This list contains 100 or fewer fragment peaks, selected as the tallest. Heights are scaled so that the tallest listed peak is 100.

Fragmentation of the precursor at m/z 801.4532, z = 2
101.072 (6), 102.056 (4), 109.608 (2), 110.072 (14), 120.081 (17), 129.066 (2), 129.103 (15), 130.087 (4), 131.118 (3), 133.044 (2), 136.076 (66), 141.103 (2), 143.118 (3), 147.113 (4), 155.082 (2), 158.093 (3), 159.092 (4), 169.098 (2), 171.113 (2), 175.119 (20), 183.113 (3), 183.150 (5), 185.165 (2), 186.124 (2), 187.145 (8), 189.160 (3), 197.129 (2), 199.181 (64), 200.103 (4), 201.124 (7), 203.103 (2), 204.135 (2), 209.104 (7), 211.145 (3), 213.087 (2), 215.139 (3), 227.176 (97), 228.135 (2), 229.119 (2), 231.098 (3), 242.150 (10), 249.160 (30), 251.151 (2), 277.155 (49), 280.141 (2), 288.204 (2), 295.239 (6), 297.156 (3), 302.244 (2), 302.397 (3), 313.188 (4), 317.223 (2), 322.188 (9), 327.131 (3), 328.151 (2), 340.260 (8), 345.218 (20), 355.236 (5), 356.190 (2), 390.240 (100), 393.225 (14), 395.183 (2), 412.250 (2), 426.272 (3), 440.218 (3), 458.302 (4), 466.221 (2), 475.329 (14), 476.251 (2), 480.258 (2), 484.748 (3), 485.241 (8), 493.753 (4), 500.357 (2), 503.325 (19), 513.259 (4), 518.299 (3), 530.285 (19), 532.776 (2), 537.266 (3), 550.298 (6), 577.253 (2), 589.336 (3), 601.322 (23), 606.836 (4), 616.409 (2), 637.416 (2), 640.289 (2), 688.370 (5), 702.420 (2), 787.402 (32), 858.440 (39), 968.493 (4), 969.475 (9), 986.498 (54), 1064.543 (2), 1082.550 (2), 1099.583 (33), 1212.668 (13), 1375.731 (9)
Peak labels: Imm-Q (101.07) | Imm-H (110.07) | Imm-F (120.08) | Imm-Y (136.08) | y1-17 (158.09) | Imm-W (159.09) | y1 (175.12) | a2 (199.18) | int. QA (200.10) | int. AH (209.10) | b2 (227.18) | int. IQ (242.15) | int. LY-28 (249.16) | int. LY (277.16) | int. AHA (280.14) | int. IQA (313.19) | y2 (322.19) | int. LIQ (355.24) | b3 (390.24) | y3 (393.23) | int. WAH (395.18) | int. LIQA (426.27) | int. AWAH (466.22) | a4 (475.33) | y8-17^2 (485.24) | y8^2 (493.75) | b4 (503.33) | y4-17 (513.26) | int. YLIQ (518.30) | y4 (530.29) | y9^2 (550.30) | y5 (601.32) | y10^2 (606.84) | b5 (616.41) | y11^2 (688.37) | y6 (787.40) | y7 (858.44) | y8-17 (969.48) | y8 (986.50) | y9-17 (1082.55) | y9 (1099.58) | y10 (1212.67) | y11 (1375.73)
Candidates, best first: {"ILYLIQAWAHAFR": 0.99}
PTMs: none | Molecular formula: C79H116N20O16 | Precursor mass error: +2.5 ppm | Backbone bonds with an ion: 11 of 12 | Protein match: Hepatocyte growth factor-regulated tyrosine kinase substrate (HGS, O14964) | Observed mass: 1600.892 Da | Order not fixed by the main ion series: none

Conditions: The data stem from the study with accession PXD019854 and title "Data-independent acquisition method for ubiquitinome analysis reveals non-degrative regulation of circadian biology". The sample originates from Homo sapiens. Sample conditions: strain: U2OS; material: cells; treatment: MG132 (proteasome inhibitor); dose: 10 µM; time: 4 h; medium: DMEM with 10% fetal bovine serum; extract: diGly (K-ε-GG) antibody enrichment; fraction: pool P2. Proteins were cut into peptides with trypsin. MS2 spectra: HCD, acquired on Q Exactive.